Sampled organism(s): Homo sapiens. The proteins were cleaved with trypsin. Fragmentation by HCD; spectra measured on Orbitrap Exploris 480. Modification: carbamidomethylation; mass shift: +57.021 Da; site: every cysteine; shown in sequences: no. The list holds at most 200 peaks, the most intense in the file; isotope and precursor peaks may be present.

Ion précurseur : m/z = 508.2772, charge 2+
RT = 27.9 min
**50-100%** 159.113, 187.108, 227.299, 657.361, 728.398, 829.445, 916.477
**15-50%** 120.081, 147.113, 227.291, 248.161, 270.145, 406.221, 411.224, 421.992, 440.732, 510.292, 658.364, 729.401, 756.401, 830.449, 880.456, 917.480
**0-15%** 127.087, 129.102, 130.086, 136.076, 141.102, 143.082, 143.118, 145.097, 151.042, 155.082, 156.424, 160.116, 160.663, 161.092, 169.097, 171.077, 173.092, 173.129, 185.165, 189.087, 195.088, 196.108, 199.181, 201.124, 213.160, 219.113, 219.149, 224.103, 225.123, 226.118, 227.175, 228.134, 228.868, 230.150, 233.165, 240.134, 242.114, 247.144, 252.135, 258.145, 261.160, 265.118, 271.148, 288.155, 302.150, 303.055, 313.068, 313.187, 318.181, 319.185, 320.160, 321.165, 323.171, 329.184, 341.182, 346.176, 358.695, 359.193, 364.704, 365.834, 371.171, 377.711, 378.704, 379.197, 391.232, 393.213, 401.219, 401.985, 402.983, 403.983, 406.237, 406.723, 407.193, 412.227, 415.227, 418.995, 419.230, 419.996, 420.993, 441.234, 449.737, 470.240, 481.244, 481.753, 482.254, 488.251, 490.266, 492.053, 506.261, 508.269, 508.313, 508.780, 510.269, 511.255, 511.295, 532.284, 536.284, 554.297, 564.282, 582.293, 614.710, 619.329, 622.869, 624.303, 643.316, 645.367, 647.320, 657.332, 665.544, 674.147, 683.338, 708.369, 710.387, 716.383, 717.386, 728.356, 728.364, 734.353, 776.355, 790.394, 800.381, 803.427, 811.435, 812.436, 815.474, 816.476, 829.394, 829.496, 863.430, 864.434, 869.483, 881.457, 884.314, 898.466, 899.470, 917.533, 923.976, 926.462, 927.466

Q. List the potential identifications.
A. {"VSTAFVYTK": "99%"}

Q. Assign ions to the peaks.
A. 916.477 [y8], 829.445 [y7], 657.361 [y5], 728.398 [y6], 159.113 [a2], 187.108 [b2], 411.224 [y3], 406.221 [y7-H2O++], 917.480 [y8 isotope], 830.449 [y7 isotope], 510.292 [y4], 248.161 [y2], 658.364 [y5 isotope], 270.145 [b3-H2O], 729.401 [y6 isotope], 120.081 [imm. F], 147.113 [y1], 406.723 [y7-H2O++ isotope], 145.097 [int(TA-CO)], 155.082 [int(TA-H2O)], 320.160 [int(TAF)], 129.102 [y1-H2O], 173.092 [int(TA)], 407.193 [int(STAF)], 136.076 [imm. Y], 898.466 [y8-H2O], 412.227 [y3 isotope], 189.087 [int(ST)], 329.184 [y5++], 419.230 [int(TAFV)], 130.086 [y1-NH3], 341.182 [b4-H2O], 171.077 [int(ST-H2O)], 169.097 [b2-H2O], 511.295 [y4 isotope], 506.261 [b5], 219.113 [int(AF)], 318.181 [int(AFV)], 302.150 [int(TAF-H2O)], 247.144 [int(FV)], 811.435 [y7-H2O], 449.737 [y8-H2O++], 899.470 [y8-H2O isotope], 219.149 [int(FV-CO)], 364.704 [y6++], 415.227 [y7++], 160.116 [a2 isotope], 511.255 [int(FVYT)], 230.150 [y2-H2O], 393.213 [y3-H2O], 321.165 [int(TAF) isotope], 812.436 [y7-H2O isotope], 710.387 [y6-H2O], 265.118 [int(YT)], 288.155 [b3], 161.092 [int(ST-CO)], 271.148 [b3-H2O isotope], 481.244 [int(AFVY)], 488.251 [b5-H2O], 319.185 [int(AFV) isotope]